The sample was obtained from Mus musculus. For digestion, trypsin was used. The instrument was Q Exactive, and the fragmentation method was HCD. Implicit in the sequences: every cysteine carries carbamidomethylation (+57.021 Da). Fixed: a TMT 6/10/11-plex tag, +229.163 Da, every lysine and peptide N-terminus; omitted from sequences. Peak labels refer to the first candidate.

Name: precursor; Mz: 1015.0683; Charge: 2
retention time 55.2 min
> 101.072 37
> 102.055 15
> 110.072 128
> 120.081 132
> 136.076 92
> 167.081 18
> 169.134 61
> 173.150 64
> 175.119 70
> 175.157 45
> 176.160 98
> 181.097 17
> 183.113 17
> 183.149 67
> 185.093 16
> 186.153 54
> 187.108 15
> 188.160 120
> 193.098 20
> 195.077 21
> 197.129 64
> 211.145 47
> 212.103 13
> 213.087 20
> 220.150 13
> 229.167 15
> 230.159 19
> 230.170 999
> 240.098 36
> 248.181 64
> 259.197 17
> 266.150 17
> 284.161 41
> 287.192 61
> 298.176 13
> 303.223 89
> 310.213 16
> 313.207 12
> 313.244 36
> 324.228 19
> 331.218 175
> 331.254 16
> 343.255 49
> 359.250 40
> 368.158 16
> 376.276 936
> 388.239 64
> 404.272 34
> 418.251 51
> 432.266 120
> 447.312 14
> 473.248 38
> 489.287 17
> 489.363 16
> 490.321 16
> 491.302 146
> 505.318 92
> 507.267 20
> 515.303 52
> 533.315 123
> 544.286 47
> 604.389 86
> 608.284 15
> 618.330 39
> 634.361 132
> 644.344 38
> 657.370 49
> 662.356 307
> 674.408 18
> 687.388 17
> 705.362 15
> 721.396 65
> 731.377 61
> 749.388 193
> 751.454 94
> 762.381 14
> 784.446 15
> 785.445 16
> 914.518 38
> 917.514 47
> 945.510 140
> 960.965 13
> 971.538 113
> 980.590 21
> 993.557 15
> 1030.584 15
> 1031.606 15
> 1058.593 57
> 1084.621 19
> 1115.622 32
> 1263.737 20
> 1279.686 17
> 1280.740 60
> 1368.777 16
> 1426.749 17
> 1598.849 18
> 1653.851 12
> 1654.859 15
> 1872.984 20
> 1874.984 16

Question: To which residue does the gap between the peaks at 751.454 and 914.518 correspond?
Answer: Delta = 163.064; match: tyrosine (Y) (residue mass 163.063).

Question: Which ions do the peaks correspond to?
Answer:
ion	m/z
y1 +K	376.276
y2 +D	491.302
y3 +I	604.389
y4 +F	751.454
y5 +Y	914.518
y6 +G	971.538
y7 +I	1084.621
y9 +PV	1280.740
b1 +T	331.218
b2 +T	432.266
b3 +T	533.315
b4 +E	662.356
b5 +S	749.388
b7 +PV	945.510
b8 +I	1058.593
b9 +G	1115.622
b13	1653.851
y1-NH3	359.250
b3-H2O	515.303
b4-H2O	644.344
b5-H2O	731.377
a1	303.223
a2	404.272
a3	505.318
a4	634.361
a5	721.396
a7	917.514
int SP-H2O	167.081
int PV-CO	169.134
int SP	185.093
int PV	197.129
int SPV-H2O	266.150
int SPV	284.161
int PVI	310.213
int GYF	368.158
imm E	102.055
imm F	120.081
imm Y	136.076
cleaved tag	230.170
b13 isotope	1654.859

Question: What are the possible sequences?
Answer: TTTESPVIGYFIDK (very strong)

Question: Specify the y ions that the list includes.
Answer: y1, y2, y3, y4, y5, y6, y7 and y9.

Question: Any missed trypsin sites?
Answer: It has none.